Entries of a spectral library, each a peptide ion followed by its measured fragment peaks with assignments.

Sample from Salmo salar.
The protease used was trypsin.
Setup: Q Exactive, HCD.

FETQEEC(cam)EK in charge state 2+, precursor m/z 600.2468
101.071 23 imm. Q
102.055 71 imm. E
102.599 18
108.027 17
115.070 19
119.082 49
120.081 999 imm. F
126.793 18
129.102 77 y1-H2O
130.086 40 y1-NH3
133.043 31 imm. C(cam)
137.635 17
145.204 18
147.112 88 y1
175.119 50
177.115 16
186.092 105
195.076 56
199.071 35
204.102 32
212.103 49 int(TQ-H2O)
228.611 17
230.113 89 int(TQ)
234.429 25
240.134 25
241.082 26
249.123 592 a2
258.107 21 int(QE)
258.145 45 y2-H2O
276.156 48 y2
277.118 257 b2
290.081 36 int(EC(cam))
303.177 20
323.135 26
359.153 19
387.150 28 int(QEE)
394.282 19
401.110 22
402.664 34 y6-H2O(2+)
423.155 79
436.186 137 y3
476.767 65
500.192 38
547.218 37 y4-H2O
565.224 107 y4
650.001 22
676.257 65 y5-H2O
694.273 150 y5
805.304 80 y6-NH3
822.325 56 y6
923.379 280 y7
924.370 66
1052.412 24 y8
Reliability: almost certain